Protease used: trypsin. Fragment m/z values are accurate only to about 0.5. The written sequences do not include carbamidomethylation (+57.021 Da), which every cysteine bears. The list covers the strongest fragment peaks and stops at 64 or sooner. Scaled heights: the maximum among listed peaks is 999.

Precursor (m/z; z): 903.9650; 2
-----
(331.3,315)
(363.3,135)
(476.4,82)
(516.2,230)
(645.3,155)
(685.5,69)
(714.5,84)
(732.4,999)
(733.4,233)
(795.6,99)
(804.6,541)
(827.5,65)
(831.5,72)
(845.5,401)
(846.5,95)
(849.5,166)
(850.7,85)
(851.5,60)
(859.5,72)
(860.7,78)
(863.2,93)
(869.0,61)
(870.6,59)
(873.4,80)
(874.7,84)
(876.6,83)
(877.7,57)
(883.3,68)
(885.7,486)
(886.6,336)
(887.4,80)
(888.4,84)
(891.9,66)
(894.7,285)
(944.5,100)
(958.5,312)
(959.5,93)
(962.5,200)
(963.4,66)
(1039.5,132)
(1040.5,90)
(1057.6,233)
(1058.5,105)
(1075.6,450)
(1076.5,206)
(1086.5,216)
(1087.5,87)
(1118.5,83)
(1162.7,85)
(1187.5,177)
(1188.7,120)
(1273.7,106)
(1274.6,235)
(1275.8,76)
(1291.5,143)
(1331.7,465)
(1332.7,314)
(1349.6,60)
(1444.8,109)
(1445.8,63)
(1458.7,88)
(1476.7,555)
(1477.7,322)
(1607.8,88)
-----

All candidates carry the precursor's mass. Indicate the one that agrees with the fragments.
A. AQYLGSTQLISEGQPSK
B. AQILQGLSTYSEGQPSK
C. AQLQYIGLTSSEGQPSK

Pick A, AQYLGSTQLISEGQPSK. The matched b and y ions number 21 for A, 10 for B and 11 for C.

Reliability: confident
Fragment matches:
y3+: 331.3
b3+: 363.3
b4+: 476.4
y5+ or b5-NH3+: 516.2
y6+: 645.3
y7+: 732.4
y7+ iso1: 733.4
y15-H2O++: 795.6
y15++: 804.6
y8-H2O+: 827.5
b8-H2O+: 831.5
y8+: 845.5
y8+ iso1: 846.5
b8+: 849.5
y16-H2O++: 859.5
b9-H2O+: 944.5
y9+: 958.5
y9+ iso1: 959.5
b9+: 962.5
b9+ iso1: 963.4
b10-H2O+: 1057.6
b10+: 1075.6
b10+ iso1: 1076.5
y10+: 1086.5
y10+ iso1: 1087.5
b11+: 1162.7
y11+: 1187.5
y11+ iso1: 1188.7
b12-H2O+: 1273.7
y12+: 1274.6
y12+ iso1: 1275.8
b12+: 1291.5
y13+: 1331.7
y13+ iso1: 1332.7
y14+: 1444.8
y14+ iso1: 1445.8
b14-H2O+: 1458.7
b14+: 1476.7
b14+ iso1: 1477.7
y15+: 1607.8